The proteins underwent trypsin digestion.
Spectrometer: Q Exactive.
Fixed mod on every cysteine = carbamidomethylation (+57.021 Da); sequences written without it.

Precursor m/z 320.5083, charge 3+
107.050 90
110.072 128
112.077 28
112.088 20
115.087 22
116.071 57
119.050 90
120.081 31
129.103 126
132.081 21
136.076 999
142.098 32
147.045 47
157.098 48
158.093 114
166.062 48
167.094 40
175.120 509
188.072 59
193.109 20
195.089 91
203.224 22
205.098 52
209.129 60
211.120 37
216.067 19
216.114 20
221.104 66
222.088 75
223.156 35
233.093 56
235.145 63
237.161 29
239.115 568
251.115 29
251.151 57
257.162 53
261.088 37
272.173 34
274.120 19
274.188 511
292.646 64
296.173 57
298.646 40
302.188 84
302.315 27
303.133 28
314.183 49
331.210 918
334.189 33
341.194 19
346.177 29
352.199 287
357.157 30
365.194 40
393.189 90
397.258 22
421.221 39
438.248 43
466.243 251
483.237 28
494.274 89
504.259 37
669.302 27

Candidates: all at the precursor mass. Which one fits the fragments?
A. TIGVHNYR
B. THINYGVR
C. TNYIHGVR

It is B, THINYGVR.

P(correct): 99%
Peak labels: 175.120: y(1); 274.188: y(2); 331.210: y(3); 494.274: y(4); 239.115: b(2); 352.199: b(3); 466.243: b(4); 158.093: y(1)-NH3; 257.162: y(2)-NH3; 314.183: y(3)-NH3; 421.221: y(7)-NH3 2+; 221.104: b(2)-H2O; 334.189: b(3)-H2O; 669.302: b(6)-NH3; 211.120: a(2); 438.248: a(4); 129.103: GV-CO internal; 157.098: GV internal; 223.156: HI-CO internal; 251.151: HI internal; 365.194: HIN internal; 110.072: immonium H; 112.088: immonium R-NH3; 136.076: immonium Y